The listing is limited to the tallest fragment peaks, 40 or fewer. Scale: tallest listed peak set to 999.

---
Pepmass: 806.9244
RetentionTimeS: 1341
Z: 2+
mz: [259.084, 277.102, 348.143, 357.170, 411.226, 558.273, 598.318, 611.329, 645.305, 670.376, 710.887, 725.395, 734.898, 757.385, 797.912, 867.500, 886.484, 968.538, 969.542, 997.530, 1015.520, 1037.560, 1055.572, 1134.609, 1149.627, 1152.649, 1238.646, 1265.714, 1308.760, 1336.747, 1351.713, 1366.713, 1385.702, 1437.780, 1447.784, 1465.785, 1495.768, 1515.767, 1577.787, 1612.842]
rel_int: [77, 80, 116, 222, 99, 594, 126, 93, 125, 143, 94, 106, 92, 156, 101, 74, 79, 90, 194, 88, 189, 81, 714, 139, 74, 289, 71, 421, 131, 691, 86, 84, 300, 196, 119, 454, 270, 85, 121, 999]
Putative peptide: VQELQEKLSPLAEE
Certainty: high, 99%
Could also be: none found
Modifications: none; Theoretical neutral mass: 1611.8356 Da; Precursor mass error: -0.8 ppm; Share of listed intensity explained: 78%; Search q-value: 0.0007; Observed mass: 1611.834 Da; Stretches of unproven order: L4-Q5, K7-L8, P10-L11
Interpreted peaks: 277.102 -> y2, 348.143 -> y3, 357.170 -> b3, 558.273 -> y5, 598.318 -> b5, 645.305 -> y6, 757.385 -> y13^2+, 797.912 -> precursor-H2O^2+, 886.484 -> y8, 968.538 -> b8, 997.530 -> y9-H2O, 1015.520 -> y9, 1037.560 -> b9-H2O, 1055.572 -> b9, 1134.609 -> b10-H2O, 1238.646 -> y11-H2O, 1265.714 -> b11, 1336.747 -> b12, 1385.702 -> y12, 1437.780 -> a13, 1447.784 -> b13-H2O, 1465.785 -> b13, 1495.768 -> y13-H2O, 1612.842 -> precursor

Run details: This one is from Sus scrofa domesticus. Conditions of this sample: material: wound fluid from dressing; time: 24 hours post infection (day 1); extract: endogenous peptides (30 kDa filtrate). Proteolysis was carried out with trypsin. Measured on timsTOF HT.